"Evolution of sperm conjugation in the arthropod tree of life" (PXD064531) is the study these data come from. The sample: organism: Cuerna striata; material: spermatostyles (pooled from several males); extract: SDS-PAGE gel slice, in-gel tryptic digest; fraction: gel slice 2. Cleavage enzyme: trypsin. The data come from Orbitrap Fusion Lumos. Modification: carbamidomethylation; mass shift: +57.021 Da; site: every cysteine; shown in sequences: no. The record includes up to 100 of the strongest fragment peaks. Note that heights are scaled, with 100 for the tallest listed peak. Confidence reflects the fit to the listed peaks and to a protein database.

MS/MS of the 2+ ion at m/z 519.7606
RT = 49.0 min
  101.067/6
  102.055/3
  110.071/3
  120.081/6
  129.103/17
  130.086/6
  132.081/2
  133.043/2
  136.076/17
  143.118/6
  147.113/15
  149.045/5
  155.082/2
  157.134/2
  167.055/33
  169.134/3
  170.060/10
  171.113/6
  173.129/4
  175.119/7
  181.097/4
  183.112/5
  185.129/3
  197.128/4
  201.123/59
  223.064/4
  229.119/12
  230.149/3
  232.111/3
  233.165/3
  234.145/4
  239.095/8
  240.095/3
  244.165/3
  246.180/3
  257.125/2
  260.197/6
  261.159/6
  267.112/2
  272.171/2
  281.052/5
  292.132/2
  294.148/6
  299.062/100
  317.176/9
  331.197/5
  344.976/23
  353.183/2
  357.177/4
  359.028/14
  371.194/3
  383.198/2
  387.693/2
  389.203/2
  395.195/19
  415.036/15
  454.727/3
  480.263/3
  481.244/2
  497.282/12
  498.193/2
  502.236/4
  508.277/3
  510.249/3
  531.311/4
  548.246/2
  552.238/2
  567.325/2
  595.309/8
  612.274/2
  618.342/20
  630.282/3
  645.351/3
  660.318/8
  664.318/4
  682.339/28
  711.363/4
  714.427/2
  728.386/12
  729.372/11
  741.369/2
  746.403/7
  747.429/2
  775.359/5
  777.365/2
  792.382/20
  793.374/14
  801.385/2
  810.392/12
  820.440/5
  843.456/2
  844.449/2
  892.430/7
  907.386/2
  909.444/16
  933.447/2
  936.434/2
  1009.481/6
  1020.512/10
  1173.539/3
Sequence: DLQSSITM[+15.9949]K [near certain]
Modifications: oxidation on M8
Theoretical neutral mass: 1037.5063 Da
Explained intensity: 34%
Cleavages seen: 7 of 8
Fragment ions:
| m/z | ion |
|---|---|
| 147.11 | y1 |
| 294.15 | y2 |
| 395.20 | y3 |
| 508.28 | y4 |
| 595.31 | y5 |
| 682.34 | y6 |
| 810.39 | y7 |
| 229.12 | b2 |
| 357.18 | b3 |
| 129.10 | y1-H2O |
| 130.09 | y1-NH3 |
| 230.15 | y2-CH4SO |
| 331.20 | y3-CH4SO |
| 531.31 | y5-CH4SO |
| 618.34 | y6-CH4SO |
| 746.40 | y7-CH4SO |
| 792.38 | y7-H2O |
| 793.37 | y7-NH3 |
| 201.12 | a2 |
| 389.20 | internal SSIT |